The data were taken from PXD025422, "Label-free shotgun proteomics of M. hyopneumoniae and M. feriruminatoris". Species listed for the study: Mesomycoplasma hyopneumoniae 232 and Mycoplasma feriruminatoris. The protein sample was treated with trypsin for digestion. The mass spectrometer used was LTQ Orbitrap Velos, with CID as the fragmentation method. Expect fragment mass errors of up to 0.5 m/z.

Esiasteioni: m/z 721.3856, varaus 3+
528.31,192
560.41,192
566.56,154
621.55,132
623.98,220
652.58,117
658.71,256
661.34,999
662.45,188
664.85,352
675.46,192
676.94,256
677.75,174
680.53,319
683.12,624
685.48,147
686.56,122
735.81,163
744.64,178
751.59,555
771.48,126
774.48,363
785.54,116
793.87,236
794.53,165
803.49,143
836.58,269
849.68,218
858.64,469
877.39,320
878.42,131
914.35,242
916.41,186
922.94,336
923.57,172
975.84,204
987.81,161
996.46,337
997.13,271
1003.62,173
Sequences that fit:
* GLFEEVQIDKNN[Deamidated]ITATLQK [toss-up, 60%]
* GLFEEVQIDKN[Deamidated]NITATLQK [toss-up, 40%]
Source protein: DUF1410 domain-containing protein (mhp446, Q600K9) | Precursor neutral mass: 2161.135 Da
Annotated peaks (top candidate): 560.41 (y5); 566.56 (y10++); 623.98 (y11++); 661.34 (y6); 662.45 (y6 isotope); 664.85 (y17+++); 675.46 (b6); 680.53 (y12++); 744.64 (y13++); 751.59 (b13++); 774.48 (y7); 803.49 (b7); 858.64 (y15++); 916.41 (b8); 922.94 (y16++); 996.46 (y17++); 1003.62 (y9)